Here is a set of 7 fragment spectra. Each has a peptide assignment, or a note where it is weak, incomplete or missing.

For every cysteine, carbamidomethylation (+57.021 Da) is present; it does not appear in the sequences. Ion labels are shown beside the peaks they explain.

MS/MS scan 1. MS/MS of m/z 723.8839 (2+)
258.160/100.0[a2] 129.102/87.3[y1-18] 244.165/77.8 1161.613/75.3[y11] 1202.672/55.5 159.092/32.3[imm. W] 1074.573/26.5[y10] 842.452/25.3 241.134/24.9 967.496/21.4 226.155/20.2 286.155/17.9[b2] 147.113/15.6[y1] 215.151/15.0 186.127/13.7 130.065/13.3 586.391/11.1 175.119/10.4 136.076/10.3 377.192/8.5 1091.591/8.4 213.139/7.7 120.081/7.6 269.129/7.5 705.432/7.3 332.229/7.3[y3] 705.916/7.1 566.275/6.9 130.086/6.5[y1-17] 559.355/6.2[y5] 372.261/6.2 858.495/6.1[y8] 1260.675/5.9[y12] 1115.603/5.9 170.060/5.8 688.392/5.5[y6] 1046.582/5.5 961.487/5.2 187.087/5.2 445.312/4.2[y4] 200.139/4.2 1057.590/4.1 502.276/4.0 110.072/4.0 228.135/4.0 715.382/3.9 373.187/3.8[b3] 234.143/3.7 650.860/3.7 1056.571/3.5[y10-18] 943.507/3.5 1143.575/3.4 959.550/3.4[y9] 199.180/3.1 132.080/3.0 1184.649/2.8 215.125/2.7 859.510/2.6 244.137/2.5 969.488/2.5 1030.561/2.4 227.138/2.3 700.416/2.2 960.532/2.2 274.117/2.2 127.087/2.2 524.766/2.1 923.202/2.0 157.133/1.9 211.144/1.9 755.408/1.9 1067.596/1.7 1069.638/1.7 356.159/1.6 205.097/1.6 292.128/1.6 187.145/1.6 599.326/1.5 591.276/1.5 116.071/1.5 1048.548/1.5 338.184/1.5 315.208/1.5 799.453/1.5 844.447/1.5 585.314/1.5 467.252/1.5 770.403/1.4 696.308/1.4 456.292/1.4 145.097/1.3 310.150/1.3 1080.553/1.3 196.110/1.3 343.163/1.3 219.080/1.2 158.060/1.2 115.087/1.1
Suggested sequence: WVSS[Formyl]TGIENIGKK (confidence 85%)
Chemical formula: C64H103N17O21
Theoretical neutral mass: 1445.7514 Da
Explained intensity: 44%
Organism: Brachypodium distachyon

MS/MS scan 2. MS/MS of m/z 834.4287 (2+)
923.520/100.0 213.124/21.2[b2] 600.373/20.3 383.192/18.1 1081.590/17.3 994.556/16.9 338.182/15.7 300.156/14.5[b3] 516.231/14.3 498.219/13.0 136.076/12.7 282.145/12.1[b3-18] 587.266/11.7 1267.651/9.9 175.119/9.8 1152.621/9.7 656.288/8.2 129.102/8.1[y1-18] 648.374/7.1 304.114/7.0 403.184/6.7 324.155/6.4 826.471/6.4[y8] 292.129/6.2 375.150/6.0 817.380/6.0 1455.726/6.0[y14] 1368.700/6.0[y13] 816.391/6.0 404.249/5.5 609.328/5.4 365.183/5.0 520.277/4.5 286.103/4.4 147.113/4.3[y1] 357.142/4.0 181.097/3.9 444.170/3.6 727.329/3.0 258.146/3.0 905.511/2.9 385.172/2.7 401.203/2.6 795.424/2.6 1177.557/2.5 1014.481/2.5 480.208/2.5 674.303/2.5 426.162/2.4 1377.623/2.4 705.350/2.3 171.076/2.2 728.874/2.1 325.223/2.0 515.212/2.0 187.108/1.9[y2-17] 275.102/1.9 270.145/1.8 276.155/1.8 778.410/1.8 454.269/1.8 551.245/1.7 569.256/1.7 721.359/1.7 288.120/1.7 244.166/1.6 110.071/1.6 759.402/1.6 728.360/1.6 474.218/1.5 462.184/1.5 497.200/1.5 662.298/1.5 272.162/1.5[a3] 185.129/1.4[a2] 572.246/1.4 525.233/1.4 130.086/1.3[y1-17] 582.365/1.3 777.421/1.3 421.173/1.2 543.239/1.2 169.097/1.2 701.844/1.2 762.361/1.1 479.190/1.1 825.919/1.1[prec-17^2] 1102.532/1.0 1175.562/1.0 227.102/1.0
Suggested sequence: [Formyl]-LASELGENVPSLPEGK (confidence 40%)

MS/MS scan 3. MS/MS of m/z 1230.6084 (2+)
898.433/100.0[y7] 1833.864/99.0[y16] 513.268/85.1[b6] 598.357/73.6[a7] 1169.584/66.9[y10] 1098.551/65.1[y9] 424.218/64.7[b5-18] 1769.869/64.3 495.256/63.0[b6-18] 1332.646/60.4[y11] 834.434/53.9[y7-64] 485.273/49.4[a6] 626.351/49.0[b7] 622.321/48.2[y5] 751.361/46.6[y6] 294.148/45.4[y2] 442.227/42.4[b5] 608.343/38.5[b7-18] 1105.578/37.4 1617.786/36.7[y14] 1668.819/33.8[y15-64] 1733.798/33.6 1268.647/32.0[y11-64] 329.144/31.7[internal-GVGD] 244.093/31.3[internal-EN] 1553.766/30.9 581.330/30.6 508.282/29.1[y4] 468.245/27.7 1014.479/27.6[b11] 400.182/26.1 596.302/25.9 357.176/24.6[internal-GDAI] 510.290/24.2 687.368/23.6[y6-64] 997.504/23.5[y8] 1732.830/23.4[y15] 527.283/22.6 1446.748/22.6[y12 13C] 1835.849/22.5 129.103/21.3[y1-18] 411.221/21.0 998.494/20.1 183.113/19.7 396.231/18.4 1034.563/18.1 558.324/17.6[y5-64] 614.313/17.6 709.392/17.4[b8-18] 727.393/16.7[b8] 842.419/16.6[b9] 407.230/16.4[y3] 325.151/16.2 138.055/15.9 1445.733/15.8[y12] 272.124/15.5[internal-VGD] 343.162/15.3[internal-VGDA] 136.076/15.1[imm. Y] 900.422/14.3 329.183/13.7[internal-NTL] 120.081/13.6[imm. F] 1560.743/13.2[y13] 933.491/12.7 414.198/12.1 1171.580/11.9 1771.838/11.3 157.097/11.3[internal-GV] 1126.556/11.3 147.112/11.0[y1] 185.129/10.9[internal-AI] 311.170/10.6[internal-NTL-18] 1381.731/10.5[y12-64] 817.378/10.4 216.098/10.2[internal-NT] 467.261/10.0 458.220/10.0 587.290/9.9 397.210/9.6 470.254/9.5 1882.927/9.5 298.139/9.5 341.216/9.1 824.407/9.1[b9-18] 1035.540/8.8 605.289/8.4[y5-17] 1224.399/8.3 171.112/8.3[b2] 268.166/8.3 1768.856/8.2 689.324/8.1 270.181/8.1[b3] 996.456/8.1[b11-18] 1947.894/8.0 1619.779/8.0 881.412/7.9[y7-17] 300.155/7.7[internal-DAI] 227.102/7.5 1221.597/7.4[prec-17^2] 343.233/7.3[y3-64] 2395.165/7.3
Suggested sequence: LGVGDAITN[Deamidated]GDLYATVFENTLM[Oxidation]K selected as M+1 (confidence 90%)
Chemical formula: C108H171N25O38S
Theoretical neutral mass: 2458.1938 Da
Explained intensity: 70%
Organism: Brachypodium distachyon

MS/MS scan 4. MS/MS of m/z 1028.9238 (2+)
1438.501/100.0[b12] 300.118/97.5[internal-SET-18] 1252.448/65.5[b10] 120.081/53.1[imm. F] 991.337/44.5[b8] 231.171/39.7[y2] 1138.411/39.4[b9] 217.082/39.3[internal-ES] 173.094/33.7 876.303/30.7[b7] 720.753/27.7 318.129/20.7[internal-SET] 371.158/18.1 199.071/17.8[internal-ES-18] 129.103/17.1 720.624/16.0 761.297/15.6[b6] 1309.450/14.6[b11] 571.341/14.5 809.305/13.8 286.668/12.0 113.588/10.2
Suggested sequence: CAERDEDDFNGESETAVL (confidence 90%)
Chemical formula: C82H125N23O37S
Theoretical neutral mass: 2055.8327 Da
Explained intensity: 78%
Organism: Brachypodium distachyon

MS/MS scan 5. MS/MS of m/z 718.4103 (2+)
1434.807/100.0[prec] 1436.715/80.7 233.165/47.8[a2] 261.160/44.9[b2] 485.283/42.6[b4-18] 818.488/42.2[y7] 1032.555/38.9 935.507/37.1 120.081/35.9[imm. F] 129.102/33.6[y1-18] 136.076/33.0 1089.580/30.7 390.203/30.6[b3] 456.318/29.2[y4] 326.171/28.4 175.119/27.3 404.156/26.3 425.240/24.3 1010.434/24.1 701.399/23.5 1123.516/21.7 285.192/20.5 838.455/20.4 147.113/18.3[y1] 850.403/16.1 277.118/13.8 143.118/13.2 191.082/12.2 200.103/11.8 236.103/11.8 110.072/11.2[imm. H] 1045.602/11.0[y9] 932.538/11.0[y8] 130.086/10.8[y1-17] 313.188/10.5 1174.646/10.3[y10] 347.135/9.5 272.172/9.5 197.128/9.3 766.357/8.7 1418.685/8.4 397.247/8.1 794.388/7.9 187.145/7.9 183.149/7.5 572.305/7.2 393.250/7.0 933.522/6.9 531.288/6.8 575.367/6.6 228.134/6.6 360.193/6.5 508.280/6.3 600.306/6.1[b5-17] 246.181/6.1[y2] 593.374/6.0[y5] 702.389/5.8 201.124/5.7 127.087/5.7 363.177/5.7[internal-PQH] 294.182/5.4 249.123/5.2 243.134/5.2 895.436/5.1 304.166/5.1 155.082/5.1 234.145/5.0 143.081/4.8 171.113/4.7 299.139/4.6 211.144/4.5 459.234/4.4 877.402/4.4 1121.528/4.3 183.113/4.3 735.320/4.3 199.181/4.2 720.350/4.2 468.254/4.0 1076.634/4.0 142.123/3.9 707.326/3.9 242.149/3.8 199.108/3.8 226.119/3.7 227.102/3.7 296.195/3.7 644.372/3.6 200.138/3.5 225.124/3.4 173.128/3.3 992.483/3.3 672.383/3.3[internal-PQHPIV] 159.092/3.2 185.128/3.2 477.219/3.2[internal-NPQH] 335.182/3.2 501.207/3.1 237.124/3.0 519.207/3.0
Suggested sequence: IFEINPQHPIVK selected as M+1 (confidence 98%)
Chemical formula: C68H107N17O17
Theoretical neutral mass: 1433.8031 Da
Explained intensity: 38%
Organism: Brachypodium distachyon

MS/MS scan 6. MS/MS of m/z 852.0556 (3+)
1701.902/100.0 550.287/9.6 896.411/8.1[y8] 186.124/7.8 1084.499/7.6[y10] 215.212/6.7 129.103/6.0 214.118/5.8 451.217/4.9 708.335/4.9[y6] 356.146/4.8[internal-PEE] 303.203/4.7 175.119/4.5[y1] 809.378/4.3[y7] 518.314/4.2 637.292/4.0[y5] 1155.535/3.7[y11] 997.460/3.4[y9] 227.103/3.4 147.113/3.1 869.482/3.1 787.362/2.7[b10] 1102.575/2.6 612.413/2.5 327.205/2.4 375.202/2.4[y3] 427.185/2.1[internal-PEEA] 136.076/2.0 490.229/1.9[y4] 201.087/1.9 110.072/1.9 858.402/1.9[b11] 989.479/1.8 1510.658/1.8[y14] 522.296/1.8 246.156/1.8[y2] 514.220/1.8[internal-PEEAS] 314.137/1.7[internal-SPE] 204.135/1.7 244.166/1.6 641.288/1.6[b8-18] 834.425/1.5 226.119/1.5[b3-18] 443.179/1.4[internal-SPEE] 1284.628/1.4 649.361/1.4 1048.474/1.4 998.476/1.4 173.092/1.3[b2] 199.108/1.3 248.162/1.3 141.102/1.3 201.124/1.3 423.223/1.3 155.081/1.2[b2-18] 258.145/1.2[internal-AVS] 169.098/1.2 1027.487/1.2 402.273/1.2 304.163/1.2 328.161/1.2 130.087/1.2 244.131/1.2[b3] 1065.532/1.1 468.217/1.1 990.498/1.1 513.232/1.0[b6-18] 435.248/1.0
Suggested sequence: ATAESAGAGAAVSPEEASTSTAFDEAR (confidence 99%)
Chemical formula: C104H164N30O45
Theoretical neutral mass: 2553.1467 Da
Explained intensity: 27%
Organism: Brachypodium distachyon

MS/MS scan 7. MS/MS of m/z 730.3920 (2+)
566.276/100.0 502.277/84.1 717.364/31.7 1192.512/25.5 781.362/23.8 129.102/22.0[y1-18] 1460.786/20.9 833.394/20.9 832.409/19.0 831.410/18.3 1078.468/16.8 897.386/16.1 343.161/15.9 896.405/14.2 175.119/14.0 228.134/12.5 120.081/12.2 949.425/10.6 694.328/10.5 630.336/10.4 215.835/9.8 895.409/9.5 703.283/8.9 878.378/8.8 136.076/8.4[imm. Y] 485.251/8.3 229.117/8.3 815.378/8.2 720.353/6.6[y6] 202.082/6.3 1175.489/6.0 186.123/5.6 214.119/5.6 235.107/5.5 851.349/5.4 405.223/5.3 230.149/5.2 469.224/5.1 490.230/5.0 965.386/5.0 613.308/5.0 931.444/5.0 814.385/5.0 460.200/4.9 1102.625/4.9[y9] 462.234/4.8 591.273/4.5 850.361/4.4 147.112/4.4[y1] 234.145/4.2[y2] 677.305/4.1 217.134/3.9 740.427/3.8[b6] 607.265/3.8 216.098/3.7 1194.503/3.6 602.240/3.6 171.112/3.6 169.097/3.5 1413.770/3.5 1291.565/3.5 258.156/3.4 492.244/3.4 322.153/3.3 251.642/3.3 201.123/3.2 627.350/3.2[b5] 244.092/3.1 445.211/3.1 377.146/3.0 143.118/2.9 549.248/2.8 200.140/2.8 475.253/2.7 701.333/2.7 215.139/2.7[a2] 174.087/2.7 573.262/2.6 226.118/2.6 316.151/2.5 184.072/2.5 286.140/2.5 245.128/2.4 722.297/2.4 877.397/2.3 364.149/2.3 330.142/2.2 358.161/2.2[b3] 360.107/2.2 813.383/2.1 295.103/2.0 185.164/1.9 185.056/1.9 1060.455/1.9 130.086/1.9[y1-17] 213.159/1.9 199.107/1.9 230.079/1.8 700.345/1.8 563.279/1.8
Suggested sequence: LEDLRIPPT[Formyl]YSK (confidence 35%)

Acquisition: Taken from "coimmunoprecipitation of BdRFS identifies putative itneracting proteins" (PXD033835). The analysed material came from Brachypodium distachyon. The study looks for proteins that interact with the Brachypodium distachyon Regulator of Stress and Flowering protein (BdRFS) in healthy leaf tissue. An N-terminally His-SUMO-tagged BdRFS, truncated by its first 45 residues to make it soluble, was used as bait for co-immunoprecipitation, and the eluted proteins were identified by LC-MS/MS. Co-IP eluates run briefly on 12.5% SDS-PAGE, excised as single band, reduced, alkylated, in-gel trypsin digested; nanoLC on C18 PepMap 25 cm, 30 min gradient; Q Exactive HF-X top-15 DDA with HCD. Enzyme used for proteolysis: trypsin. The software merged each recognised isotope cluster into one peak at charge 1.